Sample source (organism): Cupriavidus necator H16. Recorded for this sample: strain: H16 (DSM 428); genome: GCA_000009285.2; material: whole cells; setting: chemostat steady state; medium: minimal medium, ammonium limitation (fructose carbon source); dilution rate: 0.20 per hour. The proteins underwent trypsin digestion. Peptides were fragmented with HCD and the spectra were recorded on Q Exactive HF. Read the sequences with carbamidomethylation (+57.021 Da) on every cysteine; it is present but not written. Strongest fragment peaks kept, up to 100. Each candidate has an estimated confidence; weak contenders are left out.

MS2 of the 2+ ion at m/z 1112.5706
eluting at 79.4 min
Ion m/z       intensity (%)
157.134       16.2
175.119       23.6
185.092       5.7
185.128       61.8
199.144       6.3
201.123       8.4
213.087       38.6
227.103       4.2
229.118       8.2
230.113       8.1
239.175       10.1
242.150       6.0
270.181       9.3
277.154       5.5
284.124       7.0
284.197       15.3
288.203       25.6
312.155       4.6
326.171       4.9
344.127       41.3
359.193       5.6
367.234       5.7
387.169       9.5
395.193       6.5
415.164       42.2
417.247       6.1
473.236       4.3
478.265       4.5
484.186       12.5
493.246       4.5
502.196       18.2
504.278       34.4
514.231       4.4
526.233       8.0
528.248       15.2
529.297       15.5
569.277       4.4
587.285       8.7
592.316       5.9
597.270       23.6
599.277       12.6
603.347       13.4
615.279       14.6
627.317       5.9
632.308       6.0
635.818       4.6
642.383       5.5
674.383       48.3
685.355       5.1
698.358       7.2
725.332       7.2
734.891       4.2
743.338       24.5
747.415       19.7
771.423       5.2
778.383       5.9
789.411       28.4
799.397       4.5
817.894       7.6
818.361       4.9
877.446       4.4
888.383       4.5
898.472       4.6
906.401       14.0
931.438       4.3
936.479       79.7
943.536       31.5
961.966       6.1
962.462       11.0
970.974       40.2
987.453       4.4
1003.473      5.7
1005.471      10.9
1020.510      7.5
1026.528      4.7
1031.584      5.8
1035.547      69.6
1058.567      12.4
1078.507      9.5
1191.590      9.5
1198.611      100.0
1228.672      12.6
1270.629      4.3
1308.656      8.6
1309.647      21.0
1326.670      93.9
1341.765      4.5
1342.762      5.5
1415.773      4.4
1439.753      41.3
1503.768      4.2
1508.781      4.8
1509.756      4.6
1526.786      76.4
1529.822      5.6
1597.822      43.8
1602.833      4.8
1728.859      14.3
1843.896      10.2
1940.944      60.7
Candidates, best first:
1. LAVPDMASLQYVFDAVSEIR (confidence 0.99)
Theoretical neutral mass: 2223.1246 Da | Intensity explained: 71% | Cleavages seen: 18 of 19 | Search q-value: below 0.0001 | Precursor neutral mass: 2223.127 Da | Order not fixed by the main ion series: L1-A2
Peak annotations: 175.119 -> y1; 288.203 -> y2; 417.247 -> y3; 504.278 -> y4; 603.347 -> y5; 674.383 -> y6; 789.411 -> y7; 936.479 -> y8; 1035.547 -> y9; 1198.611 -> y10; 1326.670 -> y11; 1439.753 -> y12; 1526.786 -> y13; 1597.822 -> y14; 1728.859 -> y15; 1843.896 -> y16; 1940.944 -> y17; 970.974 -> y17^2; 1020.510 -> y18^2; 185.128 -> b2; 284.197 -> b3; 627.317 -> b6; 698.358 -> b7; 898.472 -> b9; 1026.528 -> b10; 1308.656 -> y11-18; 1309.647 -> y11-17; 1508.781 -> y13-18; 1509.756 -> y13-17; 961.966 -> y17-18^2; 962.462 -> y17-17^2; 478.265 -> b5-18; 157.134 -> a2; 185.092 -> internal PD-28; 201.123 -> internal SL; 213.087 -> internal PD; 242.150 -> internal LQ; 312.155 -> internal VPD; 344.127 -> internal PDM; 415.164 -> internal PDMA; 502.196 -> internal PDMAS; 615.279 -> internal PDMASL